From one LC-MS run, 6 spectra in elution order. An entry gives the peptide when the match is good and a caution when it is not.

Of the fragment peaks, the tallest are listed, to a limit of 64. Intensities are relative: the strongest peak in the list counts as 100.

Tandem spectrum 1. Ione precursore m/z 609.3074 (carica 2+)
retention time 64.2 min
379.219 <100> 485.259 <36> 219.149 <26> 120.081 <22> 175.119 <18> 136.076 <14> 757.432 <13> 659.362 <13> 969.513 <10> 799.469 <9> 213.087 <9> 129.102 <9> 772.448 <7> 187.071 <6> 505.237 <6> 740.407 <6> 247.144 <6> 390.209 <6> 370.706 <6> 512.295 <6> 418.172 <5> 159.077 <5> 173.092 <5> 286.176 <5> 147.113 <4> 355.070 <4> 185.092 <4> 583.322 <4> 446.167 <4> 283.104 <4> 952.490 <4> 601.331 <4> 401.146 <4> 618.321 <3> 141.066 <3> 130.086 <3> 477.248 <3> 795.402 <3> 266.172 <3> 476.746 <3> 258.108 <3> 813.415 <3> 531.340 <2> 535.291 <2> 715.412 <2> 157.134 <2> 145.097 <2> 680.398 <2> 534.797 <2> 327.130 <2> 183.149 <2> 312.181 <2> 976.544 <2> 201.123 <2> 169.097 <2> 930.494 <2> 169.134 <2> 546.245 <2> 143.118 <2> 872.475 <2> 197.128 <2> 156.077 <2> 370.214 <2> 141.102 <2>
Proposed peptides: {"QD[-18.0106]GYIFSLHR": "65%"}
Assignments:
379.219 <100> [?] 485.259 <36> [?] 219.149 <26> [?] 120.081 <22> [immonium F] 175.119 <18> [y1] 136.076 <14> [immonium Y] 757.432 <13> [?] 659.362 <13> [y5] 969.513 <10> [?] 799.469 <9> [?] 213.087 <9> [?] 129.102 <9> [?] 772.448 <7> [y6] 187.071 <6> [?] 505.237 <6> [?] 740.407 <6> [?] 247.144 <6> [?] 390.209 <6> [?] 370.706 <6> [?] 512.295 <6> [y4] 418.172 <5> [a4] 159.077 <5> [?] 173.092 <5> [?] 286.176 <5> [?] 147.113 <4> [?] 355.070 <4> [?] 185.092 <4> [?] 583.322 <4> [?] 446.167 <4> [b4] 283.104 <4> [b3] 952.490 <4> [?] 601.331 <4> [?] 401.146 <4> [?] 618.321 <3> [?] 141.066 <3> [?] 130.086 <3> [?] 477.248 <3> [?] 795.402 <3> [?] 266.172 <3> [?] 476.746 <3> [?] 258.108 <3> [?] 813.415 <3> [?] 531.340 <2> [?] 535.291 <2> [?] 715.412 <2> [?] 157.134 <2> [?] 145.097 <2> [?] 680.398 <2> [?] 534.797 <2> [?] 327.130 <2> [?] 183.149 <2> [?] 312.181 <2> [y2] 976.544 <2> [?] 201.123 <2> [?] 169.097 <2> [?] 930.494 <2> [?] 169.134 <2> [?] 546.245 <2> [?] 143.118 <2> [?] 872.475 <2> [?] 197.128 <2> [?] 156.077 <2> [?] 370.214 <2> [?] 141.102 <2> [?]

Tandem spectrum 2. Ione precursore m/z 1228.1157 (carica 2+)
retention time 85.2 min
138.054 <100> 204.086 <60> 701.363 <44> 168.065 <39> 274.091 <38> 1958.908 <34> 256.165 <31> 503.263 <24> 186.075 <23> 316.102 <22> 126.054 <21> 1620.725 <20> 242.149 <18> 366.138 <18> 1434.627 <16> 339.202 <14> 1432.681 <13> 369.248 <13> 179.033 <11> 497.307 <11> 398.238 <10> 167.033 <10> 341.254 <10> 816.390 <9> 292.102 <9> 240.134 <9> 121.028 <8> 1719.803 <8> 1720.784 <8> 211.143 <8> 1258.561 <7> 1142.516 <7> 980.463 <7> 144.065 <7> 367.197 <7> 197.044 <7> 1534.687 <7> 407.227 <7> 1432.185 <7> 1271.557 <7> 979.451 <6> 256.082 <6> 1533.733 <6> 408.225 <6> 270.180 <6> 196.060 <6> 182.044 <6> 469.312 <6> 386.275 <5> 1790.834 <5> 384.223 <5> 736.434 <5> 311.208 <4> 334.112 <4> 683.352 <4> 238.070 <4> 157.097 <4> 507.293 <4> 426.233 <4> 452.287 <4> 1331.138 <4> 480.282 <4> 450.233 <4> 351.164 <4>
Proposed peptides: {"VGVLQPAAVSVYEYYDPTPC[+57.0215]VK": "75%"}
Assignments:
138.054 <100> [?] 204.086 <60> [?] 701.363 <44> [y6] 168.065 <39> [?] 274.091 <38> [?] 1958.908 <34> [y17] 256.165 <31> [b3] 503.263 <24> [y4] 186.075 <23> [?] 316.102 <22> [?] 126.054 <21> [?] 1620.725 <20> [y13] 242.149 <18> [internal-AAV] 366.138 <18> [?] 1434.627 <16> [y11] 339.202 <14> [internal-LQP] 1432.681 <13> [?] 369.248 <13> [b4] 179.033 <11> [?] 497.307 <11> [b5] 398.238 <10> [internal-GVLQ] 167.033 <10> [?] 341.254 <10> [a4] 816.390 <9> [y7] 292.102 <9> [?] 240.134 <9> [internal-PAA] 121.028 <8> [?] 1719.803 <8> [y14] 1720.784 <8> [?] 211.143 <8> [?] 1258.561 <7> [?] 1142.516 <7> [y9] 980.463 <7> [?] 144.065 <7> [?] 367.197 <7> [?] 197.044 <7> [?] 1534.687 <7> [?] 407.227 <7> [?] 1432.185 <7> [?] 1271.557 <7> [y10] 979.451 <6> [y8] 256.082 <6> [?] 1533.733 <6> [?] 408.225 <6> [?] 270.180 <6> [internal-GVL] 196.060 <6> [?] 182.044 <6> [?] 469.312 <6> [a5] 386.275 <5> [?] 1790.834 <5> [y15] 384.223 <5> [?] 736.434 <5> [b8] 311.208 <4> [?] 334.112 <4> [?] 683.352 <4> [y6-H2O] 238.070 <4> [?] 157.097 <4> [b2] 507.293 <4> [?] 426.233 <4> [internal-PAAVS] 452.287 <4> [?] 1331.138 <4> [?] 480.282 <4> [b5-NH3] 450.233 <4> [?] 351.164 <4> [?]

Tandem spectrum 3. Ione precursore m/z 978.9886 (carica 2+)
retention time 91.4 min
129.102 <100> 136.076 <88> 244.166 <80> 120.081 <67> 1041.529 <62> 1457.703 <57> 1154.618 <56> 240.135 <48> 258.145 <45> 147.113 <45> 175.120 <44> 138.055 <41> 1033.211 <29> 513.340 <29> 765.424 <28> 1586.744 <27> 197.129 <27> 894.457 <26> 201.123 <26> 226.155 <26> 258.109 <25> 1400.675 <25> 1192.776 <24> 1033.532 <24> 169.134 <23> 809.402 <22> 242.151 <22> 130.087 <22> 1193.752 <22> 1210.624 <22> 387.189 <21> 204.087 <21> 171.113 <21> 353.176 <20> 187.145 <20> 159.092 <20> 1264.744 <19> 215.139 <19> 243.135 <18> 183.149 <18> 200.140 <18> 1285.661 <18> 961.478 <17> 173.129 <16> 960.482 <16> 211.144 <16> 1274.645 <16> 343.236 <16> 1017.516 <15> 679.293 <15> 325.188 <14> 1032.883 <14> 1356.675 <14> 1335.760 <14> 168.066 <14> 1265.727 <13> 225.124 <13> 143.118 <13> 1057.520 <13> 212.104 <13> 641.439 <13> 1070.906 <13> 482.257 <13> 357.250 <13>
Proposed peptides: {"IGSLEGN[+0.9840]MIFEGTSYLPK": "99%"}
Modifications: deamidation on N7 | Matched intensity: 58% | Cleavages seen: 12 of 17
Assignments:
129.102 <100> [y1-H2O] 136.076 <88> [immonium Y] 244.166 <80> [y2] 120.081 <67> [immonium F] 1041.529 <62> [y9] 1457.703 <57> [y13] 1154.618 <56> [y10] 240.135 <48> [b3-H2O] 258.145 <45> [b3] 147.113 <45> [y1] 175.120 <44> [?] 138.055 <41> [?] 1033.211 <29> [?] 513.340 <29> [?] 765.424 <28> [?] 1586.744 <27> [y14] 197.129 <27> [?] 894.457 <26> [y8] 201.123 <26> [internal-SL] 226.155 <26> [y2-H2O] 258.109 <25> [?] 1400.675 <25> [y12] 1192.776 <24> [?] 1033.532 <24> [?] 169.134 <23> [?] 809.402 <22> [?] 242.151 <22> [?] 130.087 <22> [y1-NH3] 1193.752 <22> [?] 1210.624 <22> [?] 387.189 <21> [internal-GSLE] 204.087 <21> [?] 171.113 <21> [b2] 353.176 <20> [?] 187.145 <20> [?] 159.092 <20> [?] 1264.744 <19> [?] 215.139 <19> [internal-LE-CO] 243.135 <18> [internal-LE] 183.149 <18> [internal-LP-CO] 200.140 <18> [?] 1285.661 <18> [y11] 961.478 <17> [?] 173.129 <16> [internal-SL-CO] 960.482 <16> [?] 211.144 <16> [internal-LP] 1274.645 <16> [?] 343.236 <16> [?] 1017.516 <15> [?] 679.293 <15> [?] 325.188 <14> [?] 1032.883 <14> [?] 1356.675 <14> [?] 1335.760 <14> [?] 168.066 <14> [?] 1265.727 <13> [?] 225.124 <13> [internal-LE-H2O] 143.118 <13> [a2] 1057.520 <13> [?] 212.104 <13> [?] 641.439 <13> [?] 1070.906 <13> [?] 482.257 <13> [b5-H2O] 357.250 <13> [y3]

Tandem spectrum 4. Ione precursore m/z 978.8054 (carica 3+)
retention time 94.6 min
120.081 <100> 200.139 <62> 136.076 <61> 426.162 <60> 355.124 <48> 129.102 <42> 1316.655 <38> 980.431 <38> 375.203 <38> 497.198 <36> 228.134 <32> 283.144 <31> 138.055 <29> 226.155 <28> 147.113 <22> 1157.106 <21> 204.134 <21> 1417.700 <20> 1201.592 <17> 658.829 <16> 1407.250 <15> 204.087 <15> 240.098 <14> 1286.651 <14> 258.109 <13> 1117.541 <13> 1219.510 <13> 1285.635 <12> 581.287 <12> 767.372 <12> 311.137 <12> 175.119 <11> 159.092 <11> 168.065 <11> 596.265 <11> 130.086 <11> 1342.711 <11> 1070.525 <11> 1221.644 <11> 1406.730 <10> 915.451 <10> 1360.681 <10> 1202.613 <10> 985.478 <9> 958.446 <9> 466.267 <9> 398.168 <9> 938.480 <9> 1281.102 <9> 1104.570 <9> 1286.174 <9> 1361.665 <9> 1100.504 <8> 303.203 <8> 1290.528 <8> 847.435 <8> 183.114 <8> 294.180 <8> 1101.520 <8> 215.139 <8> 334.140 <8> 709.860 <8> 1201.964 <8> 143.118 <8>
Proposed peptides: {"NLFYADAPKPQLEVM[+15.9949]TDAFWDYVGK": "85%"}
Modifications: oxidation on M15 | Matched intensity: 41% | Cleavages seen: 11 of 24
Assignments:
120.081 <100> [immonium F] 200.139 <62> [a2] 136.076 <61> [immonium Y] 426.162 <60> [?] 355.124 <48> [?] 129.102 <42> [y1-H2O] 1316.655 <38> [?] 980.431 <38> [?] 375.203 <38> [b3] 497.198 <36> [?] 228.134 <32> [b2] 283.144 <31> [?] 138.055 <29> [?] 226.155 <28> [?] 147.113 <22> [y1] 1157.106 <21> [?] 204.134 <21> [y2] 1417.700 <20> [?] 1201.592 <17> [?] 658.829 <16> [?] 1407.250 <15> [?] 204.087 <15> [?] 240.098 <14> [?] 1286.651 <14> [?] 258.109 <13> [internal-ADA] 1117.541 <13> [?] 1219.510 <13> [?] 1285.635 <12> [?] 581.287 <12> [y5] 767.372 <12> [y6] 311.137 <12> [?] 175.119 <11> [?] 159.092 <11> [immonium W] 168.065 <11> [?] 596.265 <11> [?] 130.086 <11> [y1-NH3] 1342.711 <11> [?] 1070.525 <11> [y18²⁺] 1221.644 <11> [?] 1406.730 <10> [?] 915.451 <10> [?] 1360.681 <10> [?] 1202.613 <10> [?] 985.478 <9> [y8] 958.446 <9> [?] 466.267 <9> [y4] 398.168 <9> [?] 938.480 <9> [?] 1281.102 <9> [?] 1104.570 <9> [?] 1286.174 <9> [?] 1361.665 <9> [?] 1100.504 <8> [y9] 303.203 <8> [y3] 1290.528 <8> [?] 847.435 <8> [?] 183.114 <8> [?] 294.180 <8> [?] 1101.520 <8> [?] 215.139 <8> [?] 334.140 <8> [internal-DAF] 709.860 <8> [?] 1201.964 <8> [?] 143.118 <8> [?]

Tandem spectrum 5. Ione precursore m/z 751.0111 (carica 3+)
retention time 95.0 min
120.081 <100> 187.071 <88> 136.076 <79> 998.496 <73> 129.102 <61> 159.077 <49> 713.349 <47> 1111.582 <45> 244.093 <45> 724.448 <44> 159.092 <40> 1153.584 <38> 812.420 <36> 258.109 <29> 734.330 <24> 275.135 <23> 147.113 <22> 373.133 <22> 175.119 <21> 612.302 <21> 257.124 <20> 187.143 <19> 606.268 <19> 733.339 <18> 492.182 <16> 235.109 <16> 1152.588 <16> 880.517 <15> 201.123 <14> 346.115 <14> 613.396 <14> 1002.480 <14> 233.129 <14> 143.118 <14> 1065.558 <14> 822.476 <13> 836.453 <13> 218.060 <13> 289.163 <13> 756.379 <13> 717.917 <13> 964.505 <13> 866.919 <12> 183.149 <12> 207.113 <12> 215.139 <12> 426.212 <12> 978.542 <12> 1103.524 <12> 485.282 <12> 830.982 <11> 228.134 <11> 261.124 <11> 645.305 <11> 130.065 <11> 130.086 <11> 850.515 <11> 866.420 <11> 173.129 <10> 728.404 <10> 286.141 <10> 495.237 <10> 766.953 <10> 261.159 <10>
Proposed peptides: {"DAGEFGYDN[+0.9840]GIIWVTWHNR": "90%"}
Modifications: deamidation on N9 | Matched intensity: 53% | Cleavages seen: 12 of 18
Assignments:
120.081 <100> [immonium F] 187.071 <88> [b2] 136.076 <79> [immonium Y] 998.496 <73> [y7] 129.102 <61> [?] 159.077 <49> [a2] 713.349 <47> [y5] 1111.582 <45> [y8] 244.093 <45> [b3] 724.448 <44> [?] 159.092 <40> [immonium W] 1153.584 <38> [?] 812.420 <36> [y6] 258.109 <29> [internal-AGE] 734.330 <24> [?] 275.135 <23> [?] 147.113 <22> [?] 373.133 <22> [b4] 175.119 <21> [y1] 612.302 <21> [y4] 257.124 <20> [?] 187.143 <19> [?] 606.268 <19> [?] 733.339 <18> [?] 492.182 <16> [?] 235.109 <16> [?] 1152.588 <16> [?] 880.517 <15> [?] 201.123 <14> [internal-VT] 346.115 <14> [?] 613.396 <14> [?] 1002.480 <14> [?] 233.129 <14> [?] 143.118 <14> [?] 1065.558 <14> [?] 822.476 <13> [?] 836.453 <13> [?] 218.060 <13> [?] 289.163 <13> [y2] 756.379 <13> [y12²⁺] 717.917 <13> [?] 964.505 <13> [?] 866.919 <12> [y14²⁺+i] 183.149 <12> [?] 207.113 <12> [?] 215.139 <12> [?] 426.212 <12> [?] 978.542 <12> [?] 1103.524 <12> [?] 485.282 <12> [?] 830.982 <11> [?] 228.134 <11> [?] 261.124 <11> [?] 645.305 <11> [?] 130.065 <11> [?] 130.086 <11> [?] 850.515 <11> [?] 866.420 <11> [y14²⁺] 173.129 <10> [internal-VT-CO] 728.404 <10> [?] 286.141 <10> [internal-N[+0.9840]GI] 495.237 <10> [?] 766.953 <10> [?] 261.159 <10> [?]

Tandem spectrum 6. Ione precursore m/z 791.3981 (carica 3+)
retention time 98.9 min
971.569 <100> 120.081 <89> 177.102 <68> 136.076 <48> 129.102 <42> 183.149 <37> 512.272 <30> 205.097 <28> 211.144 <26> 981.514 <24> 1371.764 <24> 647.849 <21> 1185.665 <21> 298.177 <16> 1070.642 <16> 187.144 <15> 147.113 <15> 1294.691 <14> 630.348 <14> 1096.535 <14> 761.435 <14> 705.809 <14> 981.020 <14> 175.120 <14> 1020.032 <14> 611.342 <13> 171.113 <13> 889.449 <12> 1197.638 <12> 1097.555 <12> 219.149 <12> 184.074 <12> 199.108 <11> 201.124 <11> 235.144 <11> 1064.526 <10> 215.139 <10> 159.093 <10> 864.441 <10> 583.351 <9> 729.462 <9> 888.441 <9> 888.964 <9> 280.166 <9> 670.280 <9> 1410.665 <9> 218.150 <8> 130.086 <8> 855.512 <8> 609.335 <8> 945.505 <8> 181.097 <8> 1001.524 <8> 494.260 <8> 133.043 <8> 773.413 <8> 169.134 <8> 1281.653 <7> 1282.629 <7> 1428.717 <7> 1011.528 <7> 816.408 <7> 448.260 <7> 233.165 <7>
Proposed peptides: {"GFEPTIDALFGKN[+0.9840]GFFPDTVAK": "90%"}
Modifications: deamidation on N13 | Matched intensity: 35% | Cleavages seen: 10 of 21
Assignments:
971.569 <100> [?] 120.081 <89> [immonium F] 177.102 <68> [a2] 136.076 <48> [?] 129.102 <42> [y1-H2O] 183.149 <37> [?] 512.272 <30> [?] 205.097 <28> [b2] 211.144 <26> [?] 981.514 <24> [y9] 1371.764 <24> [?] 647.849 <21> [?] 1185.665 <21> [?] 298.177 <16> [?] 1070.642 <16> [?] 187.144 <15> [?] 147.113 <15> [y1] 1294.691 <14> [?] 630.348 <14> [y6] 1096.535 <14> [y10] 761.435 <14> [?] 705.809 <14> [?] 981.020 <14> [?] 175.120 <14> [?] 1020.032 <14> [y19²⁺] 611.342 <13> [internal-PTIDAL] 171.113 <13> [?] 889.449 <12> [?] 1197.638 <12> [?] 1097.555 <12> [?] 219.149 <12> [?] 184.074 <12> [?] 199.108 <11> [?] 201.124 <11> [y2-NH3] 235.144 <11> [?] 1064.526 <10> [?] 215.139 <10> [?] 159.093 <10> [?] 864.441 <10> [y16²⁺] 583.351 <9> [?] 729.462 <9> [?] 888.441 <9> [?] 888.964 <9> [?] 280.166 <9> [?] 670.280 <9> [?] 1410.665 <9> [?] 218.150 <8> [y2] 130.086 <8> [y1-NH3] 855.512 <8> [?] 609.335 <8> [?] 945.505 <8> [?] 181.097 <8> [?] 1001.524 <8> [?] 494.260 <8> [?] 133.043 <8> [?] 773.413 <8> [?] 169.134 <8> [?] 1281.653 <7> [y12] 1282.629 <7> [?] 1428.717 <7> [y13] 1011.528 <7> [y19-NH3²⁺] 816.408 <7> [?] 448.260 <7> [?] 233.165 <7> [?]

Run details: The sample analysed here came from Dicentrarchus labrax. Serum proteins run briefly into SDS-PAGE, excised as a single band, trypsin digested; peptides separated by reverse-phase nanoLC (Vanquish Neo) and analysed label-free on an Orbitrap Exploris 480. Digestion: trypsin. Source instrument: Orbitrap Exploris 480.